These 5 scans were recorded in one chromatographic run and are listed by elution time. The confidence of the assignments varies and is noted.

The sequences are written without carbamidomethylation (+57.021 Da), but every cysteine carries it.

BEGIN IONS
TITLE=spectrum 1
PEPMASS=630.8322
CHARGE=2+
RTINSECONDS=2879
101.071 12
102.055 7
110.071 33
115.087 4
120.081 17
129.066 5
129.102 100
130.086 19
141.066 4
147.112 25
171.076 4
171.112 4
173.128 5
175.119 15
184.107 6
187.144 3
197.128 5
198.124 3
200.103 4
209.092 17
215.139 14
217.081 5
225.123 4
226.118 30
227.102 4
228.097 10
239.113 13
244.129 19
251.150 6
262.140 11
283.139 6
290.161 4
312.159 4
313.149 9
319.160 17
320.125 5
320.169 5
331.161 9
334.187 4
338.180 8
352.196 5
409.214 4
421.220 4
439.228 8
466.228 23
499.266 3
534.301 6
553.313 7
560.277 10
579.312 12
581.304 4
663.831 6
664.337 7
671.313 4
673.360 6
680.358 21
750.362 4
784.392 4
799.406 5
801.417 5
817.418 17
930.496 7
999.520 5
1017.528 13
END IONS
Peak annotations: 147.112 y1 +K, 262.140 y2 +D, 319.160 y3 +G, 466.228 y4 +F, 579.312 y5 +L, 290.161 y5²⁺, 680.358 y6 +T, 817.418 y7 +H, 409.214 y7²⁺, 930.496 y8 +L, 1017.528 y9 +S, 244.129 b2 +DK, 331.161 b3 +S, 581.304 b5 +LH, 999.520 b9, 129.102 y1-H2O, 130.086 y1-NH3, 799.406 y7-H2O, 226.118 b2-H2O, 227.102 b2-NH3, 313.149 b3-H2O, 664.337 b6-H2O, 187.144 TL-CO internal, 197.128 TL-H2O internal, 215.139 TL internal, 239.113 HT internal, 251.150 LH internal, 320.125 FGD internal, 320.169 SLH-H2O internal, 334.187 LHT-H2O internal, 338.180 SLH internal, 352.196 LHT internal, 439.228 SLHT internal, 499.266 HTLF internal, 110.071 Imm-H, 120.081 Imm-F
Hits:
#1 DKSLHTLFGDK: high, 99%
Explained intensity: 74% | Species: Homo sapiens | Order taken from the database: D1-K2

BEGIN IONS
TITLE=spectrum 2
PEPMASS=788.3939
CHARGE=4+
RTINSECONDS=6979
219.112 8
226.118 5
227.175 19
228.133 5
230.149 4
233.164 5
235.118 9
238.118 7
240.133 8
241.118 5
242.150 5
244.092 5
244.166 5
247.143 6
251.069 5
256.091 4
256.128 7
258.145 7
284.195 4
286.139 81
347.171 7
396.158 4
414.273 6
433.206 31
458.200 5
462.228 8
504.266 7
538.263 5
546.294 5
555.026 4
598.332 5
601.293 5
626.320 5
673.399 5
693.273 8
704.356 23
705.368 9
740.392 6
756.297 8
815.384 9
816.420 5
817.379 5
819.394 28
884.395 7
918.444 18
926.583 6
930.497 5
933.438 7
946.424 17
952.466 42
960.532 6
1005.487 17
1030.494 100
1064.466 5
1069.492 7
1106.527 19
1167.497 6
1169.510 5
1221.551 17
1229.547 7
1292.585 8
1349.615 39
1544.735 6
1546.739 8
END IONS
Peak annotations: 462.228 y4, 704.356 y6 +LE, 819.394 y7 +D, 918.444 y8 +V, 1005.487 y9 +S, 1106.527 y10 +T, 1221.551 y11 +D, 1292.585 y12 +A, 1349.615 y13 +G, 816.420 b23³⁺, 1030.494 b10-H2O, 244.166 a2, 242.150 LGA internal, 244.092 GAD internal, 284.195 ILG internal
Hits:
#1 [Acetyl]-KTGTAEMSSILEERILGADTSVDLEETGR: fairly high, 90%
Explained intensity: 40% | Species: Homo sapiens | Order taken from the database: K1-L16, L24-E25, E26-R29

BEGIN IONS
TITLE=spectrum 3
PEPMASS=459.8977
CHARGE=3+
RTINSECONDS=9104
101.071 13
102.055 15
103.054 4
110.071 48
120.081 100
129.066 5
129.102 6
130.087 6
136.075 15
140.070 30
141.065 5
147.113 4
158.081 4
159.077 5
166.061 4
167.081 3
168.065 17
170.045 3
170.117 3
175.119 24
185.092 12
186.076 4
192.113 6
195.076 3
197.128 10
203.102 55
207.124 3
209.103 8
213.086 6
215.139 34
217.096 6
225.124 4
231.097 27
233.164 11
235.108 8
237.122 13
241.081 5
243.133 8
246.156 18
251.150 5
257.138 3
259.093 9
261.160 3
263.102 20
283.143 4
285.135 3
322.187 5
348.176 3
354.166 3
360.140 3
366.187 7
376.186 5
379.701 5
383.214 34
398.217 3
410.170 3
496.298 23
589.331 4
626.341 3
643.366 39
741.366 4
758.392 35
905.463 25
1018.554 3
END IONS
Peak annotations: 175.119 y1 +R, 246.156 y2 +A, 383.214 y3 +H, 192.113 y3²⁺, 496.298 y4 +L, 643.366 y5 +F, 322.187 y5²⁺, 758.392 y6 +D, 379.701 y6²⁺, 905.463 y7 +F, 1018.554 y8 +L, 231.097 b2 +TE, 360.140 b3 +E, 366.187 y3-NH3, 626.341 y5-NH3, 741.366 y6-NH3, 213.086 b2-H2O, 203.102 a2, 209.103 HA internal, 215.139 EL-CO internal, 225.124 EL-H2O internal, 233.164 LF-CO internal, 235.108 FD-CO internal, 241.081 EE-H2O internal, 243.133 EL internal, 251.150 LH internal, 259.093 EE internal, 261.160 LF internal, 263.102 FD internal, 376.186 LFD internal, 398.217 FLH internal, 410.170 FDF internal, 102.055 Imm-E, 110.071 Imm-H, 120.081 Imm-F
Hits:
#1 TEELFDFLHAR: high, 99%
Explained intensity: 76% | Species: Homo sapiens | Order taken from the database: T1-E2

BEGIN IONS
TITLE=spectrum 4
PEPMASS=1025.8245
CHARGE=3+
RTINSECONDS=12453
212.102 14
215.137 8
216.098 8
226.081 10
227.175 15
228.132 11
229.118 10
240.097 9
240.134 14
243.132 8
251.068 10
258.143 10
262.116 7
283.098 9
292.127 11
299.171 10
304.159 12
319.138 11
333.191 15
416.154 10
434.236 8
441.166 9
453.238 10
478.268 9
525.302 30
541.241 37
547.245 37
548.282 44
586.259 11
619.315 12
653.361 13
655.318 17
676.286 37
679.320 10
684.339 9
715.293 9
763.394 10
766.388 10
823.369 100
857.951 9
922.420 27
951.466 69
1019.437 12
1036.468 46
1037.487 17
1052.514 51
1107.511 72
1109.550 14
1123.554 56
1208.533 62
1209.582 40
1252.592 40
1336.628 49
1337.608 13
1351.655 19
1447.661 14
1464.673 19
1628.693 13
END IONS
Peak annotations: 333.191 y2 +WK, 434.236 y3 +T, 548.282 y4 +N, 619.315 y5 +A, 766.388 y6 +F, 951.466 y9 +GAG, 1052.514 y10 +T, 1123.554 y11 +A, 1252.592 y12 +E, 1351.655 y13 +V, 319.138 b3 +GNF, 1464.673 b29²⁺, 416.154 b4-NH3, 586.259 b6-NH3, 715.293 b7-NH3, 216.098 ASG internal, 240.134 SGL-H2O internal, 258.143 SGL internal
Hits:
#1 GNFNGLEGDDFKTASGLVEATGAGFANTWK selected as M+1: medium, 80%
#2 GNFN[Deamidated]GLEGDDFKTASGLVEATGAGFANTWK: very low, 10%
Deamidation and a 13C precursor both add about 1 Da.
Species: Homo sapiens

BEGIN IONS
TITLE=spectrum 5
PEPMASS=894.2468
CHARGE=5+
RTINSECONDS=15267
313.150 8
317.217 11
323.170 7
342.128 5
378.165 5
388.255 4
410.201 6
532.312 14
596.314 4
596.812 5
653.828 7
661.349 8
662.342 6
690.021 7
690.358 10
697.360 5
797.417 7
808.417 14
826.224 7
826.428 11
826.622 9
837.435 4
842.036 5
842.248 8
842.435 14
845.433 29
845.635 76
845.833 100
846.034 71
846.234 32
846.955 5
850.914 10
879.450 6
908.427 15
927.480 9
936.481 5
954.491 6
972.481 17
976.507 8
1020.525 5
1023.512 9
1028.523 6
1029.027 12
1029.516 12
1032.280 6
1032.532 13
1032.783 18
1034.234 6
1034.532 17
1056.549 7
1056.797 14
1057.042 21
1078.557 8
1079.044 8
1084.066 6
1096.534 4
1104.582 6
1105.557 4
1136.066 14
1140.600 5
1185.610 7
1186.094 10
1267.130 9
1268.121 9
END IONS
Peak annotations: 317.217 y3 +LGK, 388.255 y4 +A, 532.312 y6 +GS, 661.349 y7 +E, 808.417 y8 +F, 936.481 y9 +Q, 1023.512 y10 +S, 850.914 y16²⁺, 908.427 y17²⁺ +D, 972.481 y18²⁺ +K, 1029.027 y19²⁺ +L, 1078.557 y20²⁺ +V, 1136.066 y21²⁺ +D, 1185.610 y22²⁺ +V, 1267.130 y23²⁺ +Y, 845.433 y38⁵⁺, 342.128 b3 +DEP, 1104.582 y11-H2O, 1105.557 y11-NH3, 313.150 PQS internal, 323.170 PPQ internal, 378.165 YVD internal, 410.201 PPQS internal, 845.635 y38⁵⁺ M+1, 845.833 y38⁵⁺ M+2, 846.034 y38⁵⁺ M+3
Hits:
#1 DEPPQSPWDRVKDLATVYVDVLKDSGRDYVSQFEGSALGK: fairly high, 90%
Explained intensity: 58% | Species: Homo sapiens | Order taken from the database: D1-E2, P4-V17, S25-V30, G35-S36, L38-K40

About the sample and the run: The specimen is from Homo sapiens. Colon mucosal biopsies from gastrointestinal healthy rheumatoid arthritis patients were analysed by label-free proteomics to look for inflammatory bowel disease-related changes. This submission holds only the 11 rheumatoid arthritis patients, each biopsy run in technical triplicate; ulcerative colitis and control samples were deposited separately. Peptides were fragmented with HCD.